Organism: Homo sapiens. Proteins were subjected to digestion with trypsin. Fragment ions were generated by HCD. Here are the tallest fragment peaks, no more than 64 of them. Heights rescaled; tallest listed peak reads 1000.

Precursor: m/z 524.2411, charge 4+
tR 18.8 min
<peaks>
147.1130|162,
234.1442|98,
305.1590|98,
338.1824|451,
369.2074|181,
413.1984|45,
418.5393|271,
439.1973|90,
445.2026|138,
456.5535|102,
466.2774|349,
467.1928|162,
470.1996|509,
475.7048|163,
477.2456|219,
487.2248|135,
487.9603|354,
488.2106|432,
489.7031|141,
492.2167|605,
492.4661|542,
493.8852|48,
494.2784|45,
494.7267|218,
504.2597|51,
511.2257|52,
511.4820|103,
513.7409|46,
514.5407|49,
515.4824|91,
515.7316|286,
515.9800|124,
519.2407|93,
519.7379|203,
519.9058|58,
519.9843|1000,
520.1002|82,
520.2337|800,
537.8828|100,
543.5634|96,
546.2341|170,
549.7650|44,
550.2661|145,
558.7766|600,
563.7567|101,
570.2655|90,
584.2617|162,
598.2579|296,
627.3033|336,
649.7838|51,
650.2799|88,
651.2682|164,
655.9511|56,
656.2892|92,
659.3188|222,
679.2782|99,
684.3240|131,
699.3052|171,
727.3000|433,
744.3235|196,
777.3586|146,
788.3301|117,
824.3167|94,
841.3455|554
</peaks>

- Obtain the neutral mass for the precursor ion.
  The calculation (m/z − 1.00728) × 4 returns 2092.935 Da.

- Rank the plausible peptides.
  [Gln->pyro-Glu]-QSRDQENHYTDRDYRK (firm)

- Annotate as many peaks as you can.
  147.11 y1; 369.21 y5++; 418.54 y9+++; 456.55 y10+++; 466.28 y3; 470.20 b4; 477.25 y7++; 487.22 int. SRDQ; 488.21 int. TDRD; 489.70 b8++; 519.74 p-H2O++++; 519.98 p-NH3++++; 520.23 p-NH3++++ M+1; 543.56 b13+++; 549.77 y8-H2O++; 550.27 y8-NH3++; 558.78 y8++; 570.27 a5; 598.26 b5; 627.30 y9++; 679.28 b11++; 684.32 y10++; 699.31 a6; 727.30 b6; 824.32 b7-NH3; 841.35 b7

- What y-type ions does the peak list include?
  y1, y3, y5, y7, y8, y9 and y10.

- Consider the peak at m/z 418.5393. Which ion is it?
  The peak at m/z 418.5393 is y9+++: the last 9 residues (HYTDRDYRK), charge 3+.

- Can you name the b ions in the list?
  b4, b5, b6, b7, b8, b11 and b13.

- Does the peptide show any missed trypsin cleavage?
  3 (after R3, R12 and R15).